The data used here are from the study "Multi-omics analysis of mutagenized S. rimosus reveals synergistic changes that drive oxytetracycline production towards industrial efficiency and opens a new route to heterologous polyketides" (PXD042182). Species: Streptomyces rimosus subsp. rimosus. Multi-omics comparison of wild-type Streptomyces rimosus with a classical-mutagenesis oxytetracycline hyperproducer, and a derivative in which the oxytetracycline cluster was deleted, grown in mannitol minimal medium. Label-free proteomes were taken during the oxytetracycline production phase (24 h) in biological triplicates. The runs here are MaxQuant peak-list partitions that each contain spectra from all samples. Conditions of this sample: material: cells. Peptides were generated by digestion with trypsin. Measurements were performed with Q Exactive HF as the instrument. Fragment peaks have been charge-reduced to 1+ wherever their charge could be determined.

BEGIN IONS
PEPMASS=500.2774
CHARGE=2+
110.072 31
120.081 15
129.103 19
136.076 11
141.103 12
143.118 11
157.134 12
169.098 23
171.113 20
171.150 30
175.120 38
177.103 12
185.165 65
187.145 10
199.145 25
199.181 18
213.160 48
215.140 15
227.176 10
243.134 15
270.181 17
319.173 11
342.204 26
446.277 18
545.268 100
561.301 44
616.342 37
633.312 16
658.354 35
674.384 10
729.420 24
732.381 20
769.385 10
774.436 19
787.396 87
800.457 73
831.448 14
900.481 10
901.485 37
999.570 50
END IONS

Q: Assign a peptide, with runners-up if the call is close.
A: VLELPEGSR
Probability correct: 99%

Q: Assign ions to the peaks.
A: y1+ +R = 175.120; y3+ +GS = 319.173; y5+ +PE = 545.268; y6+ +L = 658.354; y7+ +E = 787.396; y8+ +L = 900.481; b2+ +VL = 213.160; b3+ +E = 342.204; y7-H2O+ = 769.385; a2+ = 185.165

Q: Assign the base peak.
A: m/z 545.268 represents y5+, namely the last 5 residues (PEGSR), charge 1+.

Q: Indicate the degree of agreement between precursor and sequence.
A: The calculated value is m/z 500.2771, and the resulting error is +0.6 ppm.

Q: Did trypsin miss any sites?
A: None.

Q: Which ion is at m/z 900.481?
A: m/z 900.481: y8+, the last 8 residues (LELPEGSR), charge 1+.